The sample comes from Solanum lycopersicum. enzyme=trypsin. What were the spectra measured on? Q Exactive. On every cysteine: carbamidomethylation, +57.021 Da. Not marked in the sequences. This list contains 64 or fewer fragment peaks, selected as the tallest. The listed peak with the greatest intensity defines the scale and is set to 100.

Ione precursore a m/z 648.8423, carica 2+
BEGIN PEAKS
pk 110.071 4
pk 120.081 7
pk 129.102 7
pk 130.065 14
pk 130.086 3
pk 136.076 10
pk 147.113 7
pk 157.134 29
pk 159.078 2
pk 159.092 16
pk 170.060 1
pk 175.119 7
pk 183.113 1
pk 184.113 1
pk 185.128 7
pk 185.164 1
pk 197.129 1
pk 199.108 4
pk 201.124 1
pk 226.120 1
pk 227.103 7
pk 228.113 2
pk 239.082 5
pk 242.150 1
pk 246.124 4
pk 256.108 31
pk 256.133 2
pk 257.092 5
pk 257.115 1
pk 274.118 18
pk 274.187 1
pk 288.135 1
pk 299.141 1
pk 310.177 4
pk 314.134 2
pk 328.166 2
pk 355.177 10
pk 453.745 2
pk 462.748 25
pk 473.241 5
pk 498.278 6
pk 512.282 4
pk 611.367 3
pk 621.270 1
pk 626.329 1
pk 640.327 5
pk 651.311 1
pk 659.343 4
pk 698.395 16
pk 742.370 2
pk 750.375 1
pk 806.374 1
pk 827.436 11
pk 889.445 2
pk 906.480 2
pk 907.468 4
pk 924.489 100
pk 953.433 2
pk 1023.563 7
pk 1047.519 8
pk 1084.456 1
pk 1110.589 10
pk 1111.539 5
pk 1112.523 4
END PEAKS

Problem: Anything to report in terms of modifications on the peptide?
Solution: No, none to report.

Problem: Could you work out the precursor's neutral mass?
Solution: By the relation M = (m/z − 1.00728) × 2, M is 1295.670 Da.

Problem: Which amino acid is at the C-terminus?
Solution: Residue: arginine (R).

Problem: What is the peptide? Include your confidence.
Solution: {"WSVPESLSHVR": 0.90}

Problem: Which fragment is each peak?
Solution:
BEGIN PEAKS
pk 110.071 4 H immonium
pk 120.081 7 ?
pk 129.102 7 ?
pk 130.065 14 ?
pk 130.086 3 ?
pk 136.076 10 ?
pk 147.113 7 ?
pk 157.134 29 ?
pk 159.078 2 ?
pk 159.092 16 W immonium
pk 170.060 1 ?
pk 175.119 7 y1
pk 183.113 1 int. SL-18
pk 184.113 1 ?
pk 185.128 7 ?
pk 185.164 1 ?
pk 197.129 1 int. VP
pk 199.108 4 int. PE-28
pk 201.124 1 int. SL
pk 226.120 1 ?
pk 227.103 7 int. PE
pk 228.113 2 ?
pk 239.082 5 ?
pk 242.150 1 ?
pk 246.124 4 a2
pk 256.108 31 b2-18
pk 256.133 2 ?
pk 257.092 5 ?
pk 257.115 1 ?
pk 274.118 18 b2
pk 274.187 1 y2
pk 288.135 1 ?
pk 299.141 1 ?
pk 310.177 4 ?
pk 314.134 2 int. PES
pk 328.166 2 ?
pk 355.177 10 b3-18
pk 453.745 2 y8-18(2+)
pk 462.748 25 y8(2+)
pk 473.241 5 ?
pk 498.278 6 y4
pk 512.282 4 y9(2+)
pk 611.367 3 y5
pk 621.270 1 ?
pk 626.329 1 ?
pk 640.327 5 parent-17(2+)
pk 651.311 1 int. PESLSH
pk 659.343 4 ?
pk 698.395 16 y6
pk 742.370 2 ?
pk 750.375 1 ?
pk 806.374 1 ?
pk 827.436 11 y7
pk 889.445 2 ?
pk 906.480 2 y8-18
pk 907.468 4 y8-17
pk 924.489 100 y8
pk 953.433 2 ?
pk 1023.563 7 y9
pk 1047.519 8 ?
pk 1084.456 1 ?
pk 1110.589 10 y10
pk 1111.539 5 ?
pk 1112.523 4 ?
END PEAKS
Probably co-isolated: AIGTFM[Oxidation]SVYYK (2+, m/z 648.32): 147.113 (y1), 185.128 (b2), 242.150 (b3), 310.177 (y2), 473.241 (y3), 659.343 (y5), 806.374 (y6)